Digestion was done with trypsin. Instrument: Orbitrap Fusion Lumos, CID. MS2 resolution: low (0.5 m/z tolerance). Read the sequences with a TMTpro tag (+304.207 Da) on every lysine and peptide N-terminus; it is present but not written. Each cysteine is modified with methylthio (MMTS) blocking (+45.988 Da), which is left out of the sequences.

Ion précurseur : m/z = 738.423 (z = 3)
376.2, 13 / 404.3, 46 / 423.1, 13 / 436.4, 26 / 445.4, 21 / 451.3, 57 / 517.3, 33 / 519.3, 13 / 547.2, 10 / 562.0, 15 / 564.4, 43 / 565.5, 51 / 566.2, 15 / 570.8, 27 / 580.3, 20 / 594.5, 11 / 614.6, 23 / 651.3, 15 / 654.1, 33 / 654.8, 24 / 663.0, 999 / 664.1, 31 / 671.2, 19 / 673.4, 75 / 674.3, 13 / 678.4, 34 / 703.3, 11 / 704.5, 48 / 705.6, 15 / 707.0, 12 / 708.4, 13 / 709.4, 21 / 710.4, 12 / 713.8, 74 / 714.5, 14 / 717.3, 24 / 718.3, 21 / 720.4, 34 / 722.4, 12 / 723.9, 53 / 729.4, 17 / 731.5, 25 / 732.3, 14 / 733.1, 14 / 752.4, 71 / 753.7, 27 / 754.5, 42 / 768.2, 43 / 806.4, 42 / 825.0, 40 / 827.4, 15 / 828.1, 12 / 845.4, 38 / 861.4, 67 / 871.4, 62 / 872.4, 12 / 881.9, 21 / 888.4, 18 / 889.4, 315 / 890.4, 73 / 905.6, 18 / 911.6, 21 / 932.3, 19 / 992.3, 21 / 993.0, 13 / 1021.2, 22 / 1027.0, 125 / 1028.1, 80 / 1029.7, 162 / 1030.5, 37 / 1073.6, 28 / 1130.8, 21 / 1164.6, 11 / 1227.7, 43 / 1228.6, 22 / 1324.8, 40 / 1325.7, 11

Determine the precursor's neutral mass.
The neutral mass is 2212.247 Da, from (m/z − 1.00728) × 3.

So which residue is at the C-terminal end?
The residue is lysine (K).

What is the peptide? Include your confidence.
SSTATHPPGPAVQLNK (high, 99%)

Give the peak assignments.
565.5 is y2, 678.4 is y3, 806.4 is y4, 1073.6 is y7, 1227.7 is y9, 1324.8 is y10, 663.0 is y10 2+, 731.5 is y11 2+, 911.6 is y15 2+, 752.4 is b5, 889.4 is b6, 570.8 is b9 2+, 654.8 is b11 2+, 704.5 is b12 2+, 825.0 is b14 2+, 881.9 is b15 2+, 871.4 is b6-H2O, 861.4 is a6, 872.4 is b6-H2O isotope, 890.4 is b6 isotope, 1228.6 is y9 isotope, 1325.7 is y10 isotope

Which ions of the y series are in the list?
y2, y3, y4, y7, y9, y10, y11 and y15.

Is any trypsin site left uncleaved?
Zero.

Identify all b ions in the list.
b5, b6, b9, b11, b12, b14 and b15.

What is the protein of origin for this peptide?
Ribosomal RNA processing protein 1 homolog B (RRP1B, Q14684), residues 661 to 676.